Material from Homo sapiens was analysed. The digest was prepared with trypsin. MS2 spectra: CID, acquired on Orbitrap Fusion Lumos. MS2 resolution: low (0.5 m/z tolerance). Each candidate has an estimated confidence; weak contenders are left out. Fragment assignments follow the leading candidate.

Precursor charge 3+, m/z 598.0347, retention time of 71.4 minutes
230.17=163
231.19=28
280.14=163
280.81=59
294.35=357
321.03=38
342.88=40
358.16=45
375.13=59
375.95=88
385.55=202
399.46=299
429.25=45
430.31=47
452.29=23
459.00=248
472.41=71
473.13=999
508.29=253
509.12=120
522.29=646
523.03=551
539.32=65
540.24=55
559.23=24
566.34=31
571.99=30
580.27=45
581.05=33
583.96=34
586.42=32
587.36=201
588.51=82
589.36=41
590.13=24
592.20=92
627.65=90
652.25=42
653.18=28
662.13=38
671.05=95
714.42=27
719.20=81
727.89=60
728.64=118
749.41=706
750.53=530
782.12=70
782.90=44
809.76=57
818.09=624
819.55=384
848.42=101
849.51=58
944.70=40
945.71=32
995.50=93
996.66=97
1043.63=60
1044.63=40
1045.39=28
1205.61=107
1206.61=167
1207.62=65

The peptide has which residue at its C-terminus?
Arginine (R).

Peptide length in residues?
Length: 11 residues.

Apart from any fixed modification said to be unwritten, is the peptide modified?
Yes, the peptide bears a TMT 6/10/11-plex tag on the N-terminus and a TMT 6/10/11-plex tag on K1.

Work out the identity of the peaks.
y3 at 452.29, y4 at 539.32, y5 at 652.25, y6 at 749.41, y6++ at 375.13, y7 at 848.42, y8 at 995.50, y10 at 1205.61, b1 at 587.36, b1++ at 294.35, b2++ at 342.88, b3++ at 399.46, b4 at 944.70, b4++ at 473.13, b5 at 1043.63, b5++ at 522.29, b7++ at 627.65, b8++ at 671.05, b9++ at 727.89, b9-H2O++ at 719.20, prec-H2O+++ at 592.20, b1 isotope at 588.51, y7 isotope at 849.51, b5 isotope at 1044.63

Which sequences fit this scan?
(tmt)-K(tmt)PIFVPLSNYR
Chance of being right: 99%
Other candidates: none close

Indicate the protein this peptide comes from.
Napsin-A (NAPSA, O96009), residues 64 to 74.